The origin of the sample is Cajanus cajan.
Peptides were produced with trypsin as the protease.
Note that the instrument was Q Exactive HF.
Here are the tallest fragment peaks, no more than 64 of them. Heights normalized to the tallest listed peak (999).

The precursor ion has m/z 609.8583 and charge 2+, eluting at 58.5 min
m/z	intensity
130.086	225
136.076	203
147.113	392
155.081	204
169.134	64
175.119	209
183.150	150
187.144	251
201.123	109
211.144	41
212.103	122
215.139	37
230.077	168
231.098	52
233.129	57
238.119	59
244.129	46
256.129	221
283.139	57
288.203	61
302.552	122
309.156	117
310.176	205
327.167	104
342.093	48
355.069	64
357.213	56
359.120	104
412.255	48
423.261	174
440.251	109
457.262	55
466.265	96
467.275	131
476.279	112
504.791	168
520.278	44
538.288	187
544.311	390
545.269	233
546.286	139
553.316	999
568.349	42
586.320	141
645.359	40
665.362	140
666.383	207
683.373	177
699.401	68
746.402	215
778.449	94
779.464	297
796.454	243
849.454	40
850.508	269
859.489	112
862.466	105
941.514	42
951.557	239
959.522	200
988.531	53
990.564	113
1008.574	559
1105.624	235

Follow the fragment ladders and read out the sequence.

From precursor m/z 609.8583 and charge 2+, the neutral mass comes to 1217.702 Da.

The y ions, taken from the C-terminus, build up from water plus a proton (19.018):
y1 147.113: +128.095 = K
y2 310.176: +163.063 = Y
y3 423.261: +113.085 = L/I
y4 538.288: +115.027 = D
y5 666.383: +128.095 = K
y6 779.464: +113.081 = L/I
y7 850.508: +71.044 = A
y8 951.557: +101.049 = T
y9 1008.574: +57.017 = G
y10 1105.624: +97.050 = P
How far from the last y ion to MH+? 113.09 = L/I

Series: b; read from: N-terminus; start: a proton (1.007):
b2 211.144: +210.137 = perhaps L/I + P (order unknown)
b(n) 440.251: +229.107 = perhaps Q + T (order unknown)
b(n) 796.454: +356.203 = residues not identified by this step
End of the b ladder to MH+ - H2O: 404.24 = residues not identified by this step

Calculated mass 1217.702 Da; matched peptide IPGTALKDLYK. Note that the steps do not separate L from I.

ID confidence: very high
Fragment ions: 130.086 -> y1-NH3+ | 136.076 -> Y immonium | 147.113 -> y1+ | 155.081 -> PG internal | 183.150 -> a2+ | 211.144 -> b2+ | 238.119 -> PGT-H2O internal | 244.129 -> KD internal | 256.129 -> PGT internal | 310.176 -> y2+ | 327.167 -> PGTA internal | 357.213 -> LKD internal | 412.255 -> a5+ | 423.261 -> y3+ | 440.251 -> b5+ | 467.275 -> y8-H2O++ | 476.279 -> y8++ | 504.791 -> y9++ | 520.278 -> y4-H2O+ | 538.288 -> y4+ | 544.311 -> y10-H2O++ | 553.316 -> y10++ | 568.349 -> PGTALK internal | 666.383 -> y5+ | 778.449 -> b8-H2O+ | 779.464 -> y6+ | 796.454 -> b8+ | 850.508 -> y7+ | 951.557 -> y8+ | 990.564 -> y9-H2O+ | 1008.574 -> y9+ | 1105.624 -> y10+